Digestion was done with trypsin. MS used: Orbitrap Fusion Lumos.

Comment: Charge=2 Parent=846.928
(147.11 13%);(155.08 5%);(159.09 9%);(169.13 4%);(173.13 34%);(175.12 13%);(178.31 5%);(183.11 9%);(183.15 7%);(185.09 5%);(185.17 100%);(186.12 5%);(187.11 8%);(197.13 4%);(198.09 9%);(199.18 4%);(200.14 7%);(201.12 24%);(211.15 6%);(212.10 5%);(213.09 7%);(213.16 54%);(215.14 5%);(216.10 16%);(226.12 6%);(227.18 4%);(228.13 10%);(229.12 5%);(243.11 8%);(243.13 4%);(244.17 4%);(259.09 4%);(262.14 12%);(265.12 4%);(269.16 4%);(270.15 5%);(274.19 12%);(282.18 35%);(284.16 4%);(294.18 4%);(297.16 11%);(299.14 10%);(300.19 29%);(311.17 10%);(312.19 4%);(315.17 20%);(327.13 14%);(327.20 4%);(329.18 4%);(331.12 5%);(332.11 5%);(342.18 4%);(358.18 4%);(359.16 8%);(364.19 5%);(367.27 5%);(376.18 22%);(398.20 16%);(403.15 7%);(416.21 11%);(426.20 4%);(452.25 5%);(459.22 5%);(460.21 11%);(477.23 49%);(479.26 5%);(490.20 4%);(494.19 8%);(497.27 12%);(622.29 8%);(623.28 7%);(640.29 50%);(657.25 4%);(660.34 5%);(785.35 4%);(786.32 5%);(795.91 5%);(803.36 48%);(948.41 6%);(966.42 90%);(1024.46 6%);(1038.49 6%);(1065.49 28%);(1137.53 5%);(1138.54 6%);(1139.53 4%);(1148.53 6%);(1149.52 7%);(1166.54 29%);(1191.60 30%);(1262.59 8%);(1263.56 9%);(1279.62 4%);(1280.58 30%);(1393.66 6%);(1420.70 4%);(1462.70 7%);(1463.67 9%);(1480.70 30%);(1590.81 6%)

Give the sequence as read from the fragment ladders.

The precursor is at m/z 846.928, its charge is 2+, and its neutral mass is 1691.841 Da.

Start at 19.018 (water plus a proton) and follow the y series from the C-terminus:
y1 147.11: +128.09 = K
y2 262.14: +115.03 = D
y3 376.18: +114.04 = N
y4 477.23: +101.05 = T
y5 640.29: +163.06 = Y
y6 803.36: +163.07 = Y
y7 966.42: +163.06 = Y
y8 1065.49: +99.07 = V
y9 1166.54: +101.05 = T
y10 1280.58: +114.04 = N
y11 1393.66: +113.08 = L/I
y12 1480.70: +87.04 = S
Interval from the last y ion to the full peptide (MH+): 212.15 = possibly L/I + V

The b series is read from the N-terminus and starts from a proton (1.007):
b2 213.16: +212.15 = possibly L/I + V
b3 300.19: +87.03 = S

Result: {212.15}SLNTVYYYTNDK, incomplete where a mass is shown. Any L could be I.

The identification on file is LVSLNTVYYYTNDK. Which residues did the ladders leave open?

Gap 212.15 -> LV (212.152)
The peptide's calculated mass is 1691.841 Da.

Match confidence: 99%
Assigned peaks: 147.11 (y1) | 173.13 (int. SL-CO) | 183.11 (int. SL-H2O) | 185.17 (a2) | 187.11 (int. VS) | 198.09 (int. NT-H2O) | 200.14 (int. LN-CO) | 201.12 (int. SL) | 213.16 (b2) | 216.10 (int. NT) | 228.13 (int. LN) | 262.14 (y2) | 265.12 (int. YT) | 282.18 (b3-H2O) | 297.16 (int. SLN-H2O) | 299.14 (int. YY-CO) | 300.19 (b3) | 311.17 (int. LNT-H2O) | 315.17 (int. SLN) | 327.13 (int. YY) | 329.18 (int. LNT) | 331.12 (int. TND) | 359.16 (y3-NH3) | 364.19 (int. TVY) | 376.18 (y3) | 416.21 (int. SLNT) | 426.20 (int. VYY) | 459.22 (y4-H2O) | 460.21 (y4-NH3) | 477.23 (y4) | 494.19 (int. YTND) | 622.29 (y5-H2O) | 640.29 (y5) | 785.35 (y6-H2O) | 786.32 (y6-NH3) | 803.36 (y6) | 948.41 (y7-H2O) | 966.42 (y7) | 1065.49 (y8) | 1148.53 (y9-H2O) | 1149.52 (y9-NH3) | 1166.54 (y9) | 1263.56 (y10-NH3) | 1280.58 (y10) | 1393.66 (y11) | 1462.70 (y12-H2O) | 1463.67 (y12-NH3) | 1480.70 (y12)